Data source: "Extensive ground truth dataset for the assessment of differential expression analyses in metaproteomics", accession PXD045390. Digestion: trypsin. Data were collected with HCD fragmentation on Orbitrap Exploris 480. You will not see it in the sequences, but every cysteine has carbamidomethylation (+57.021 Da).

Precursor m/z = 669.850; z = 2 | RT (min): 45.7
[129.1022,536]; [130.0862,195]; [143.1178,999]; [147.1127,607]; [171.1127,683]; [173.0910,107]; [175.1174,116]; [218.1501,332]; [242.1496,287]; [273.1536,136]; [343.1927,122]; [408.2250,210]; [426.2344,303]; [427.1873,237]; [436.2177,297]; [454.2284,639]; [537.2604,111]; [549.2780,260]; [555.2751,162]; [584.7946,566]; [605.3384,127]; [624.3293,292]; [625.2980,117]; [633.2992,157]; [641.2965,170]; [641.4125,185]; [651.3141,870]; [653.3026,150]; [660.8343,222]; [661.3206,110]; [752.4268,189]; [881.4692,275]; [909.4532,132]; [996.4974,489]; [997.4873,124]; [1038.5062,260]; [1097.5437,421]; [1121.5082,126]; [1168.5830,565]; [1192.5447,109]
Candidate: GIATDEKTFSAAK (0.99)
Modified residues: none
Chemical formula: C58H95N15O21
Backbone bonds with an ion: 8 of 12
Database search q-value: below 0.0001
Fragment assignments:
y1-H2O: 129.1022
y1-NH3: 130.0862
a2: 143.1178
y1: 147.1127
b2: 171.1127
internal-AT: 173.0910
y2: 218.1501
b3: 242.1496
b4: 343.1927
y10²⁺: 549.2780
y11²⁺: 584.7946
y6: 624.3293
p-H2O²⁺: 660.8343
y7: 752.4268
y8: 881.4692
y9: 996.4974
y10: 1097.5437
y11: 1168.5830